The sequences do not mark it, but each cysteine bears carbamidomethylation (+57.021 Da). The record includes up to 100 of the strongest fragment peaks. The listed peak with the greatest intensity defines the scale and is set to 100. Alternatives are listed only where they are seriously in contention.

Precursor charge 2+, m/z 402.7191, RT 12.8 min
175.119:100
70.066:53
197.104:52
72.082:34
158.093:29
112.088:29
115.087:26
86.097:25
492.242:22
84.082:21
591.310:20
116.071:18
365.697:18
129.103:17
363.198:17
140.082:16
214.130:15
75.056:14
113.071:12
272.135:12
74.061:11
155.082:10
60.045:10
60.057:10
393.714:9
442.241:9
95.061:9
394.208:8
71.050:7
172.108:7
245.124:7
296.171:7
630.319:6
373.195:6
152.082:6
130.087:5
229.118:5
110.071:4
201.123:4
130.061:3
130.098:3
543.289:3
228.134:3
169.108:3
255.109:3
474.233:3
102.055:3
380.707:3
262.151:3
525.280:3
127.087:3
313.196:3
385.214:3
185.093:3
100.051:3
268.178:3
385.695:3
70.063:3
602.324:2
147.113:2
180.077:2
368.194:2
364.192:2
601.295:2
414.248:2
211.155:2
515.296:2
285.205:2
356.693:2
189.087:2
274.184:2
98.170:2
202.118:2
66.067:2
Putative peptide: GRVETSR - high
Chemical formula: C31H57N13O12 | Mass error: -1.6 ppm | Explained intensity: 56% | Bond coverage: 5 of 6 | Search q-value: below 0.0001 | Protein match: Matrin-3 (MATR3, P43243) | Species: Homo sapiens | Measured neutral mass: 803.424 Da | Order taken from the database: G1-R2
Fragment ions:
175.12: y1
262.15: y2
363.20: y3
492.24: y4
591.31: y5
214.13: b2
313.20: b3
442.24: b4
543.29: b5
630.32: b6
158.09: y1-NH3
245.12: y2-NH3
474.23: y4-H2O
365.70: y6-NH3^2
197.10: b2-NH3
296.17: b3-NH3
525.28: b5-H2O
285.21: a3
414.25: a4
515.30: a5
602.32: a6
393.71: precursor-H2O^2
394.21: precursor-NH3^2
189.09: int(TS)
201.12: int(VE-CO)
229.12: int(VE)
60.05: imm S
72.08: imm V
74.06: imm T
102.06: imm E
112.09: imm R-NH3

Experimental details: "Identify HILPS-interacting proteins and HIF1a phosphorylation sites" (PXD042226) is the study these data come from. Material from Homo sapiens was analysed. Conditions of this sample: material: in vitro kinase reaction (recombinant GST-HIF1a); treatment: kinase: PLK1 T210D (active). Proteins were cut into peptides with trypsin. Instrument = Q Exactive; fragmentation = HCD.